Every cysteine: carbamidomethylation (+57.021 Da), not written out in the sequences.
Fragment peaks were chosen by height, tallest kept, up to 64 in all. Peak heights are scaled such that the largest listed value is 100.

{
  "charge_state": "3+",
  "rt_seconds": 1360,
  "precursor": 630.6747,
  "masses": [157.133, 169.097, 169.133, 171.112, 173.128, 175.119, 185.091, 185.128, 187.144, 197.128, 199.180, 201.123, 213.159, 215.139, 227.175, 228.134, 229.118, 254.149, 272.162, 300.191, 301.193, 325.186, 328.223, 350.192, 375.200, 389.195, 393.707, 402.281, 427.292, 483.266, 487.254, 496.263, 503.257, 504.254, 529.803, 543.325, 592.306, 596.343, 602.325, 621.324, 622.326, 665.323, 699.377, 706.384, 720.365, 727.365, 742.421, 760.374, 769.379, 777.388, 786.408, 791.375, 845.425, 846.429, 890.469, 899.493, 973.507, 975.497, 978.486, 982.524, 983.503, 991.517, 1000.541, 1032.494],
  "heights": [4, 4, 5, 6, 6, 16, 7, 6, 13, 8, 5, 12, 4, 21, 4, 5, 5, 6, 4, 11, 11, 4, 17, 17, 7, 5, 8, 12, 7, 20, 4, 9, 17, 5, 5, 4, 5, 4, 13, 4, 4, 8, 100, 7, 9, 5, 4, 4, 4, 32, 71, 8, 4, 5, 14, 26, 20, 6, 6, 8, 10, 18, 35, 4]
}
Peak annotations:
y1 175.119
y3 375.200
y4 503.257
y5 602.325
y6 699.377
y6++ 350.192
y7 786.408
y7++ 393.707
y8 899.493
y9 1000.541
b6 592.306
b7 720.365
b8 777.388
b8++ 389.195
b9 890.469
b10 991.517
b10++ 496.263
y7-NH3 769.379
y9-H2O 982.524
b10-H2O 973.507
b10-H2O++ 487.254
int(PV-CO) 169.133
int(GI) 171.112
int(LS-CO) 173.128
int(SP) 185.091
int(IT-CO) 187.144
int(PV) 197.128
int(LS) 201.123
int(IT) 215.139
int(VQ) 228.134
int(GIT-H2O) 254.149
int(GIT) 272.162
int(PVQ) 325.186
int(ITL) 328.223
Peptide: KYGATAQGITLSPVQAER, probability 0.99
PTMs: none
Chemical formula: C82H136N24O27
Share of listed intensity explained: 74%
Residues whose order the peaks leave open: K1-A6, A16-E17

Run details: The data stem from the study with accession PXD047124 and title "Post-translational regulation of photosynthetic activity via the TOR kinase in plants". Sample source (organism): Nicotiana benthamiana. The sample: material: leaf; treatment: biotin labelling; extract: streptavidin enrichment of biotinylated proteins. The protein sample was treated with trypsin for digestion. The fragmentation method was HCD, and the measurements were made on Q Exactive.